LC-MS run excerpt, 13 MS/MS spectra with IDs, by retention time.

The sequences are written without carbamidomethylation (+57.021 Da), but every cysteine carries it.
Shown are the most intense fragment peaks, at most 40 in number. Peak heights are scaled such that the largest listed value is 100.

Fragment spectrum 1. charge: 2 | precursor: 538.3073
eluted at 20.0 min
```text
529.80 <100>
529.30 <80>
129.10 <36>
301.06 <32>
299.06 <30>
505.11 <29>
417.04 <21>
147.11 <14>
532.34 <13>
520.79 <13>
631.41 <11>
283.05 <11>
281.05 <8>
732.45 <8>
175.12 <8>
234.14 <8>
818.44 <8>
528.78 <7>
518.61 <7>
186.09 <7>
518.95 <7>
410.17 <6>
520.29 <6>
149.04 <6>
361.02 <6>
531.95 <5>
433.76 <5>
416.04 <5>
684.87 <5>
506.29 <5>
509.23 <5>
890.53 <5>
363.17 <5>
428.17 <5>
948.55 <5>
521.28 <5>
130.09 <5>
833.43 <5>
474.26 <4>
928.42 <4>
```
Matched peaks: 147.11 -> y1 +K, 234.14 -> y2 +S, 532.34 -> y5 +GLK, 631.41 -> y6 +V, 732.45 -> y7 +T, 890.53 -> y9 +SA, 186.09 -> b2 +QG, 129.10 -> y1-H2O, 130.09 -> y1-NH3, 428.17 -> b5-NH3, 529.30 -> prec-H2O 2+, 529.80 -> prec-NH3 2+
Shortlist: {"QGSATVGLKSK": "99%"}
Molecular formula: C45H82N14O16; Error: -3.0 ppm; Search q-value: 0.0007; Source protein: Proteasome subunit alpha type-1 (PSMA1, P25786)

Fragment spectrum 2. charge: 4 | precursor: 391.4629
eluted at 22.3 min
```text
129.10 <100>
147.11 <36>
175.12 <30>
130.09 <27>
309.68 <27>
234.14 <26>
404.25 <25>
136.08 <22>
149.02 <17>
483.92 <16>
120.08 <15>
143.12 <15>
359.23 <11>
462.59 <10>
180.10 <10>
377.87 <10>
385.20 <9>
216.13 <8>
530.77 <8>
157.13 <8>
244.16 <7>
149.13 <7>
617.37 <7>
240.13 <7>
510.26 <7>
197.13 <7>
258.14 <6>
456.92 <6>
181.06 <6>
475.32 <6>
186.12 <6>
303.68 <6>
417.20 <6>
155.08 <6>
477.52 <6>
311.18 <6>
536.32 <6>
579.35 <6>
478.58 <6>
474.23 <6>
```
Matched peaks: 147.11 -> y1 +K, 234.14 -> y2 +S, 404.25 -> y4 +GL, 617.37 -> y6 +NV, 483.92 -> y12 3+, 530.77 -> b8 2+, 129.10 -> y1-H2O, 130.09 -> y1-NH3, 216.13 -> y2-H2O, 197.13 -> b2-CH4SO, 240.13 -> int(GLS-H2O), 258.14 -> int(GLS), 136.08 -> immonium Y
Shortlist: {"IM(ox)EKKYHNVGLSK": "98%"}
Molecular formula: C69H115N19O20S; Error: -3.9 ppm; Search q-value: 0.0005; Source protein: Heterogeneous nuclear ribonucleoprotein D0 (HNRNPD, Q14103)

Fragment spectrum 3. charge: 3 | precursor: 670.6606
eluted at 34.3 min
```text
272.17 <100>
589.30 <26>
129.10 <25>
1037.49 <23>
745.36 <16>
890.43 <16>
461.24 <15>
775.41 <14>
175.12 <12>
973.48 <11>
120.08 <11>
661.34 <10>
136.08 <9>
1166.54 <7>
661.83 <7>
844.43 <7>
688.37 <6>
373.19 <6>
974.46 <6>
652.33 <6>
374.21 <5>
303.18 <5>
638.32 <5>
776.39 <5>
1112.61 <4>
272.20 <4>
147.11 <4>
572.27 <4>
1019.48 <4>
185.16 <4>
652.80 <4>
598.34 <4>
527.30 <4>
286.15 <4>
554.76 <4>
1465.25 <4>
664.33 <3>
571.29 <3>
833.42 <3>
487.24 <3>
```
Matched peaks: 175.12 -> y1 +R, 303.18 -> y2 +Q, 374.21 -> y3 +A, 461.24 -> y4 +S, 589.30 -> y5 +Q, 688.37 -> y6 +V, 775.41 -> y7 +S, 890.43 -> y8 +D, 1037.49 -> y9 +F, 1166.54 -> y10 +E, 527.30 -> b5, 598.34 -> b6 +A, 745.36 -> b7 +M(ox), 373.19 -> b7 2+, 844.43 -> b8 +V, 973.48 -> b9 +E, 487.24 -> b9 2+, 286.15 -> y2-NH3, 571.29 -> y5-H2O, 572.27 -> y5-NH3, 1019.48 -> y9-H2O, 652.80 -> b12-H2O 2+, 272.17 -> a3, 120.08 -> immonium F
Shortlist: {"KNGVQAM(ox)VEFDSVQSAQR": "99%"}
Molecular formula: C83H136N26O30S; Error: -1.8 ppm; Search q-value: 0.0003; Source protein: Heterogeneous nuclear ribonucleoprotein L (HNRNPL, P14866)

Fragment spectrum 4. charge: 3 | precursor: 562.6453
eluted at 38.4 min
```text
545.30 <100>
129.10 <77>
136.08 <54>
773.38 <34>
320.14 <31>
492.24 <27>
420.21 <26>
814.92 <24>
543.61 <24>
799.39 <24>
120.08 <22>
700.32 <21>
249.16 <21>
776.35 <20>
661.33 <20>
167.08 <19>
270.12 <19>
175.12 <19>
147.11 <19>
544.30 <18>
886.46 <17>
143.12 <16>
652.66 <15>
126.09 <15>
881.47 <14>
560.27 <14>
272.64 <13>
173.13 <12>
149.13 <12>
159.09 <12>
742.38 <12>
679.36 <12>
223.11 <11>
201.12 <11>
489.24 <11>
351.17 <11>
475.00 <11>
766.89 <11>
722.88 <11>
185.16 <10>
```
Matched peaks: 175.12 -> y1 +R, 489.24 -> y4 +GQE, 560.27 -> y5 +A, 661.33 -> y6 +T, 776.35 -> y7 +D, 722.88 -> y12 2+, 159.09 -> immonium W
Shortlist: {"KIKLQIWDTAGQER": "90%"}
Molecular formula: C75H124N22O22; Error: -7.1 ppm; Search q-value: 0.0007

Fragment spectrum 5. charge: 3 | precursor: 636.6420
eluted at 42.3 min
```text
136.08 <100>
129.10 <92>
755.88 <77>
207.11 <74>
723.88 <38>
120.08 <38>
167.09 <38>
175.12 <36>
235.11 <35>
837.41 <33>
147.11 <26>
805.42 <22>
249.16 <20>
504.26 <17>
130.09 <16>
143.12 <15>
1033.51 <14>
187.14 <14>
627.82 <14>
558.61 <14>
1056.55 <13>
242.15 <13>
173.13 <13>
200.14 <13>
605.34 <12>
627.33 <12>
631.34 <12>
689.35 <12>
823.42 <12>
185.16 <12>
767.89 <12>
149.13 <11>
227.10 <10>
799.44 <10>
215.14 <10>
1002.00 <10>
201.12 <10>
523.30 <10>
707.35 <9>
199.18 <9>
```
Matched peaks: 147.11 -> y1 +K, 523.30 -> y4 +TKM(ox), 1056.55 -> y9, 707.35 -> y12 2+ +EEV, 755.88 -> y13 2+ +P, 504.26 -> y13 3+, 837.41 -> y14 2+ +Y, 558.61 -> y14 3+, 235.11 -> b2 +SF, 129.10 -> y1-H2O, 130.09 -> y1-NH3, 723.88 -> y13-CH4SO 2+, 207.11 -> a2, 187.14 -> int(LT-CO), 215.14 -> int(LT), 227.10 -> int(PE), 120.08 -> immonium F, 136.08 -> immonium Y
Shortlist: {"SFYPEEVSSM(ox)VLTKM(ox)K": "90%"}
Molecular formula: C84H134N18O28S2; Error: -0.8 ppm; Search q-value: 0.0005; Source protein: Heat shock cognate 71 kDa protein (HSPA8, P11142)

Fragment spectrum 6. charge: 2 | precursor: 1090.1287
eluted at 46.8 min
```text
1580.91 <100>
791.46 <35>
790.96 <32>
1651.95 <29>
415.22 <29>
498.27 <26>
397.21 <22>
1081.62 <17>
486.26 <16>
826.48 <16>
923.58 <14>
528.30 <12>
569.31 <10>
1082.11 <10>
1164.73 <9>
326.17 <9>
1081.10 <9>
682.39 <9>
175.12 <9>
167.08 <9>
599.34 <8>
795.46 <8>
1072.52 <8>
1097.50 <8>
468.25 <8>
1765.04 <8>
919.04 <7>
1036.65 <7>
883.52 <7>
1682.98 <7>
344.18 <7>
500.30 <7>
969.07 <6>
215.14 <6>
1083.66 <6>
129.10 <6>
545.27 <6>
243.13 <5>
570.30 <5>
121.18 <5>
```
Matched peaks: 175.12 -> y1 +R, 498.27 -> y4 +PPE, 569.31 -> y5 +A, 682.39 -> y6 +I, 795.46 -> y7 +I, 923.58 -> y8 +K, 1036.65 -> y9 +I, 1164.73 -> y10 +K, 1580.91 -> y14, 790.96 -> y14 2+, 1651.95 -> y15 +A, 826.48 -> y15 2+, 1765.04 -> y16 +L, 969.07 -> y18 2+ +TA, 243.13 -> b2 +EI, 344.18 -> b3 +T, 415.22 -> b4 +A, 528.30 -> b5 +L, 599.34 -> b6 +A, 326.17 -> b3-H2O, 397.21 -> b4-H2O, 215.14 -> a2, 500.30 -> a5, 1081.62 -> prec-NH3 2+, 545.27 -> int(PSTMK), 791.46 -> y14 2+ iso1
Shortlist: {"EITALAPSTMKIKIIAPPER": "99%"}
Molecular formula: C98H171N25O28S; Error: -0.8 ppm; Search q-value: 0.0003

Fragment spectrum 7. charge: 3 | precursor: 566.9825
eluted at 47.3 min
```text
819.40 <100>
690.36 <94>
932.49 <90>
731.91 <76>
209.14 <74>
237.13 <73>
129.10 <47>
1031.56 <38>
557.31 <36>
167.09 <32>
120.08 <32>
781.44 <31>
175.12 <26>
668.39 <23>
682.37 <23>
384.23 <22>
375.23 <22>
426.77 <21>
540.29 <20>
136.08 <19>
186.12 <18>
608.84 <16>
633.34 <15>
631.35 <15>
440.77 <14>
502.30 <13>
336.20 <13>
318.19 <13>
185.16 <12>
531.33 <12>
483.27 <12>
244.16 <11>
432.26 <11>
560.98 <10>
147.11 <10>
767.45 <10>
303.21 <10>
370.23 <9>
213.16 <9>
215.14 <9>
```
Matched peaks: 175.12 -> y1 +R, 502.30 -> y4 +EVV, 633.34 -> y5 +M, 690.36 -> y6 +G, 819.40 -> y7 +E, 932.49 -> y8 +L, 1031.56 -> y9 +V, 608.84 -> y11 2+ +GK, 682.37 -> y12 2+ +F, 731.91 -> y13 2+ +V, 781.44 -> y14 2+ +V, 237.13 -> b2 +HV, 336.20 -> b3 +V, 483.27 -> b4 +F, 540.29 -> b5 +G, 668.39 -> b6 +K, 767.45 -> b7 +V, 384.23 -> b7 2+, 440.77 -> b8 2+ +L, 318.19 -> b3-H2O, 375.23 -> b7-H2O 2+, 432.26 -> b8-NH3 2+, 209.14 -> a2, 560.98 -> prec-H2O 3+, 185.16 -> int(VL-CO), 186.12 -> int(GK), 213.16 -> int(VL), 120.08 -> immonium F
Shortlist: {"HVVFGKVLEGMEVVR": "99%"}
Molecular formula: C77H127N21O20S; Error: -1.8 ppm; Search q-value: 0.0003; Source protein: Peptidyl-prolyl cis-trans isomerase B (PPIB, P23284)

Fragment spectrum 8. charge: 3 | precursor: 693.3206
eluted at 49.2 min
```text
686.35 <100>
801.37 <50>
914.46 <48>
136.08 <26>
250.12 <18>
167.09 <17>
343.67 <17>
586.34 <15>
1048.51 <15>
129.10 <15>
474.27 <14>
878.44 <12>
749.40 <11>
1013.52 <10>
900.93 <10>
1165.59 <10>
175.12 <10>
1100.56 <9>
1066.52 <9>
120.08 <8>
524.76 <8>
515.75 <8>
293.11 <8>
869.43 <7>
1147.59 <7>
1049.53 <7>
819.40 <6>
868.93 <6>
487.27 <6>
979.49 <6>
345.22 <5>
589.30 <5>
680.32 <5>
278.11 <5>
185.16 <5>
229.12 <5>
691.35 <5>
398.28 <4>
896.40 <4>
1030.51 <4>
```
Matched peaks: 175.12 -> y1 +R, 680.32 -> y5, 896.40 -> y7 +TD, 819.40 -> y13 2+, 900.93 -> y14 2+ +Y, 278.11 -> b2 +NY, 589.30 -> y10-NH3 2+, 868.93 -> y14-CH4SO 2+, 250.12 -> a2, 136.08 -> immonium Y, 869.43 -> y14-CH4SO 2+ iso1
Shortlist: {"NYYEQWGKLTDCVVM(ox)R": "90%"}
Molecular formula: C91H136N24O28S2; Error: +0.1 ppm; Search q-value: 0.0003; Source protein: Heterogeneous nuclear ribonucleoproteins A2/B1 (HNRNPA2B1, P22626)

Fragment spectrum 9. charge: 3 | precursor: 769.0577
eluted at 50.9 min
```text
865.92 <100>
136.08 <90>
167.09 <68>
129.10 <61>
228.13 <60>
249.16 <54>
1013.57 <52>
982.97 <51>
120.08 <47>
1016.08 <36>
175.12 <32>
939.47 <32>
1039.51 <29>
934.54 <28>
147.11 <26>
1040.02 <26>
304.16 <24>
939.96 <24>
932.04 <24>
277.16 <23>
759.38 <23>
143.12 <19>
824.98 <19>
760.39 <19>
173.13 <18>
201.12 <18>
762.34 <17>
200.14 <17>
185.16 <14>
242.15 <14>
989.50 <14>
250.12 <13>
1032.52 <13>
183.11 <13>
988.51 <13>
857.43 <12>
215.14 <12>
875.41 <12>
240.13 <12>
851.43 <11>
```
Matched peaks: 175.12 -> y1 +R, 304.16 -> y2 +E, 875.41 -> y7, 865.92 -> y15 2+, 982.97 -> y17 2+ +SF, 1039.51 -> y18 2+ +I, 228.13 -> b2 +LN, 200.14 -> a2, 120.08 -> immonium F
Shortlist: {"LNISFPATGCQKLIEVDDER": "90%"}
Molecular formula: C99H161N27O34S; Error: +4.0 ppm; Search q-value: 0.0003; Source protein: Small ribosomal subunit protein eS6 (RPS6, P62753)

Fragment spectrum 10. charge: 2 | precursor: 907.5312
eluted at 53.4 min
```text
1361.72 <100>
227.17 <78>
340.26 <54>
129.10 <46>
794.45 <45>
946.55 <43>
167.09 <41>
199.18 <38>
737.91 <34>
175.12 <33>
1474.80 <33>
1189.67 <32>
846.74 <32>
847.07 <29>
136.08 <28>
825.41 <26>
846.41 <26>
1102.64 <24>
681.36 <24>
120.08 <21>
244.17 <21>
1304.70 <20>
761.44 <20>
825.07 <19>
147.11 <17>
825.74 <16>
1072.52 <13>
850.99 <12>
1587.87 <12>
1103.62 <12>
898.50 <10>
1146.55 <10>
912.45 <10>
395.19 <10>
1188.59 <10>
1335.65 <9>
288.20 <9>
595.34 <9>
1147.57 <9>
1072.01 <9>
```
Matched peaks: 175.12 -> y1 +R, 288.20 -> y2 +L, 761.44 -> y6, 946.55 -> y8 +GK, 1102.64 -> y10 +GV, 1189.67 -> y11 +S, 595.34 -> y11 2+, 1304.70 -> y12 +D, 1361.72 -> y13 +G, 681.36 -> y13 2+, 1474.80 -> y14 +I, 737.91 -> y14 2+, 1587.87 -> y15 +L, 794.45 -> y15 2+, 850.99 -> y16 2+ +L, 227.17 -> b2 +LL, 340.26 -> b3 +L, 199.18 -> a2
Shortlist: {"LLLIGDSGVGKSCLLLR": "99%"}
Molecular formula: C80H144N22O23S; Error: -0.9 ppm; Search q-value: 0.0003

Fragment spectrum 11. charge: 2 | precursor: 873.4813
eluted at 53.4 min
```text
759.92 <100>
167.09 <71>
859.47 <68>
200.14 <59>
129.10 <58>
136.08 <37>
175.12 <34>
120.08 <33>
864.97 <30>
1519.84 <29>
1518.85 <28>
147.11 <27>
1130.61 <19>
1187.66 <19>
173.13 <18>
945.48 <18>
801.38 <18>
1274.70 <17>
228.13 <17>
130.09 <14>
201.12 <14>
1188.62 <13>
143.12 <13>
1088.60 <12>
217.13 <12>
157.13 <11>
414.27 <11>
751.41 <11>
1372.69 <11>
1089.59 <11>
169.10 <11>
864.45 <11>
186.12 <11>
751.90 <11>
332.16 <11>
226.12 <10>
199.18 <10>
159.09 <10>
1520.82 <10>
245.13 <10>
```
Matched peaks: 147.11 -> y1 +K, 1088.60 -> y9, 1187.66 -> y10 +V, 1274.70 -> y11 +S, 1518.85 -> y13 +PF, 759.92 -> y13 2+, 228.13 -> b2 +NL, 129.10 -> y1-H2O, 130.09 -> y1-NH3, 201.12 -> y2-NH3, 751.41 -> y13-NH3 2+, 200.14 -> a2, 864.97 -> prec-NH3 2+, 217.13 -> int(PF-CO), 245.13 -> int(PF), 332.16 -> int(PFS), 120.08 -> immonium F, 159.09 -> immonium W, 1519.84 -> y13 iso1
Shortlist: {"NLPFSVENKWSLLAK": "90%"}
Molecular formula: C82H128N20O22; Error: -1.8 ppm; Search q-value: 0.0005; Source protein: Cytochrome c oxidase subunit 7C, mitochondrial (COX7C, P15954)

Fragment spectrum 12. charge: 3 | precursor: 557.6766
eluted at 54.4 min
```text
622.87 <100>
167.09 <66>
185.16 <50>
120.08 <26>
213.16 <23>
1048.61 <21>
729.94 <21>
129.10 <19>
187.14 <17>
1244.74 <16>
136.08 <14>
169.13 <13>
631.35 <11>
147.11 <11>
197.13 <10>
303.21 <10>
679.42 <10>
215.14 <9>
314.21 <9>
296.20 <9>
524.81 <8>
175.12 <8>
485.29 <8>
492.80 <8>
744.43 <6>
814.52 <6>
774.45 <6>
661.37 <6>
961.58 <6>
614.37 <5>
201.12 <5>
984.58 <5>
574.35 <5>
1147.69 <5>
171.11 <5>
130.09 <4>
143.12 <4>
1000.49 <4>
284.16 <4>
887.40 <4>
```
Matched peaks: 147.11 -> y1 +K, 814.52 -> y7, 961.58 -> y8 +F, 1048.61 -> y9 +S, 524.81 -> y9 2+, 1147.69 -> y10 +V, 574.35 -> y10 2+, 1244.74 -> y11 +P, 622.87 -> y11 2+, 679.42 -> y12 2+ +L, 729.94 -> y13 2+ +T, 213.16 -> b2 +LV, 314.21 -> b3 +T, 129.10 -> y1-H2O, 130.09 -> y1-NH3, 296.20 -> b3-H2O, 185.16 -> a2, 169.13 -> int(PV-CO), 187.14 -> int(TL-CO), 197.13 -> int(PV), 201.12 -> int(VT), 215.14 -> int(TL), 284.16 -> int(PVS), 120.08 -> immonium F
Shortlist: {"LVTLPVSFAQLKNLK": "99%"}
Molecular formula: C79H135N19O20; Error: -3.1 ppm; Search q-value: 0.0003; Source protein: Leucine-rich repeat-containing protein 59 (LRRC59, Q96AG4)

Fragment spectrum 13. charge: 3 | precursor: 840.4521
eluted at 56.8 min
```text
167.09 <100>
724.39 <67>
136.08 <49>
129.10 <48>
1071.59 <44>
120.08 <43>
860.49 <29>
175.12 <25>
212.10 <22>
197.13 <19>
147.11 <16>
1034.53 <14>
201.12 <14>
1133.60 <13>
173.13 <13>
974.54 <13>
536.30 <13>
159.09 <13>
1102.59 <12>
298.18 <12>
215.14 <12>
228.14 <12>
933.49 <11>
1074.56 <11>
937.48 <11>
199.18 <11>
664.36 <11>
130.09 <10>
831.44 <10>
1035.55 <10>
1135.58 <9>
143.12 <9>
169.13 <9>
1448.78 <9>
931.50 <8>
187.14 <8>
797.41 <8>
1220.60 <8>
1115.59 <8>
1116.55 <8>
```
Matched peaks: 147.11 -> y1 +K, 664.36 -> y5, 860.49 -> y7 +PV, 974.54 -> y8 +N, 1071.59 -> y9 +P, 536.30 -> y9 2+, 1102.59 -> y20 2+, 215.14 -> b2 +LT, 1448.78 -> b14, 129.10 -> y1-H2O, 130.09 -> y1-NH3, 197.13 -> b2-H2O, 298.18 -> b3-H2O, 187.14 -> a2, 228.14 -> int(GVA), 120.08 -> immonium F, 136.08 -> immonium Y
Shortlist: {"LTTPVFGKGVAYDVPNPVFLEQK": "90%"}
Molecular formula: C119H183N27O33; Error: -5.0 ppm; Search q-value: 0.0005; Source protein: Lanosterol 14-alpha demethylase (CYP51A1, Q16850)

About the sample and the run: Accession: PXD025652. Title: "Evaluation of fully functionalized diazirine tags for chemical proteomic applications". Material from Homo sapiens was analysed. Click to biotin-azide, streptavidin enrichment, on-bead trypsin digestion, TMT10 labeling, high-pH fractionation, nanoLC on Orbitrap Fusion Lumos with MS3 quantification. The peptides result from digestion with trypsin. The mass spectrometer used was Orbitrap Fusion Lumos, with HCD as the fragmentation method.